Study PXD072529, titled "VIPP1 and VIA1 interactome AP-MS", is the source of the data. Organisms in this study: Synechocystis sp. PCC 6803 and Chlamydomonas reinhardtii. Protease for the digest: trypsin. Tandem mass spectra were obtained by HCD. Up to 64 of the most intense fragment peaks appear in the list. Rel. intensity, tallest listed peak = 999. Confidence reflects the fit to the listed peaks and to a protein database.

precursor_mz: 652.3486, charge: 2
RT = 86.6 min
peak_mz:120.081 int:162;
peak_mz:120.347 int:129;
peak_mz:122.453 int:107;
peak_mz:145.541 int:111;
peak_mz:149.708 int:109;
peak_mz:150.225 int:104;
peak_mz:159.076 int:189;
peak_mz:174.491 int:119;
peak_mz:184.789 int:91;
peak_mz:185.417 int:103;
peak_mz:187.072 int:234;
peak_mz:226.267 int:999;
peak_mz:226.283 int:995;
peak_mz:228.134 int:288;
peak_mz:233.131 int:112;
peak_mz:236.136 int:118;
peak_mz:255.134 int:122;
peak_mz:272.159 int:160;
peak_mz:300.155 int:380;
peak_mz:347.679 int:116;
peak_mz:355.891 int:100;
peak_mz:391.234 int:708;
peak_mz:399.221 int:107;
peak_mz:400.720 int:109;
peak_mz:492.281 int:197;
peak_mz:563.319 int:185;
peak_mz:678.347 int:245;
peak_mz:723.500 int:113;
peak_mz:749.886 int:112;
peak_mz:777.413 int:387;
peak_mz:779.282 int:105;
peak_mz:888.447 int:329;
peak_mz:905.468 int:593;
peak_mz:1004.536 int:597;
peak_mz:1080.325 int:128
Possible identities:
- N[+0.9840]AIVQVDATPFK - 0.98
Molecular formula: C59H94N14O19
Calculated mass: 1302.6820 Da
Precursor mass error: +0.5 ppm
Cleavages seen: 8 of 11
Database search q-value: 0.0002
Source protein: 40S ribosomal protein S8 (CHLRE_06g272800v5, A8HVQ1)
Position in protein: 100-111
Species: Chlamydomonas reinhardtii
Observed mass: 1302.683 Da
Order not shown by the fragments: N1-A2, P10-K12
Identified fragments: 120.081 = immonium F, 159.076 = a2, 187.072 = b2, 228.134 = internal VQ, 272.159 = a3, 300.155 = b3, 391.234 = y3, 399.221 = b4, 492.281 = y4, 563.319 = y5, 678.347 = y6, 777.413 = y7, 888.447 = y8-NH3, 905.468 = y8, 1004.536 = y9